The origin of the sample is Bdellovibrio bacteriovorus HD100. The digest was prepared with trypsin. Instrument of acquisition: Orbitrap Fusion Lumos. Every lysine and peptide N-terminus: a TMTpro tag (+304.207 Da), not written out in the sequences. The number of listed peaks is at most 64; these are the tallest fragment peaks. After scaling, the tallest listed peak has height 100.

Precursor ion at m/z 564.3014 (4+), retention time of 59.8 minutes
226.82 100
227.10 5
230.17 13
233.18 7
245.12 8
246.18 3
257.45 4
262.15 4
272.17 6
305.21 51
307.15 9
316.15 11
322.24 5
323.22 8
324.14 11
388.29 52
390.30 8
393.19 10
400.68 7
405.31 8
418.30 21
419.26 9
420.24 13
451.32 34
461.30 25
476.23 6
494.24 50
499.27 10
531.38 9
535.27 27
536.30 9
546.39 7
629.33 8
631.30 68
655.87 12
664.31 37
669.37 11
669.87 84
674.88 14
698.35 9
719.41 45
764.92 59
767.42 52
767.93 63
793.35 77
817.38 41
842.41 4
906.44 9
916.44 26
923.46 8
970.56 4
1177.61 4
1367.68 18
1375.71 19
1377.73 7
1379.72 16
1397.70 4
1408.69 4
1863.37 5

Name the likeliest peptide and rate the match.
DDEEIKVWHTMSR
Assignment confidence: 0.99

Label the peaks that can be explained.
y(2) +SR at 262.15, y(3) +M at 393.19, y(4) +T at 494.24, y(5) +H at 631.30, y(5) 2+ at 316.15, y(6) +W at 817.38, y(7) +V at 916.44, y(8) 2+ +K at 674.88, b(1) +D at 420.24, b(2) +D at 535.27, b(3) +E at 664.31, b(4) +E at 793.35, b(5) +I at 906.44, b(6) 2+ +K at 669.87, b(7) 2+ +V at 719.41, y(2)-NH3 at 245.12, y(4)-H2O at 476.23, y(5)-H2O 2+ at 307.15, y(6)-NH3 2+ at 400.68, internal-WH at 324.14, internal-IK at 546.39, tag ion at 305.21

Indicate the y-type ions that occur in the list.
y2, y3, y4, y5, y6, y7 and y8.

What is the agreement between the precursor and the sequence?
Theoretical m/z = 564.3000, thus error = +2.5 ppm.

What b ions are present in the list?
b1, b2, b3, b4, b5, b6 and b7.

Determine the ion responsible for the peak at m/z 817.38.
m/z 817.38: y(6), the last 6 residues (WHTMSR), charge 1+.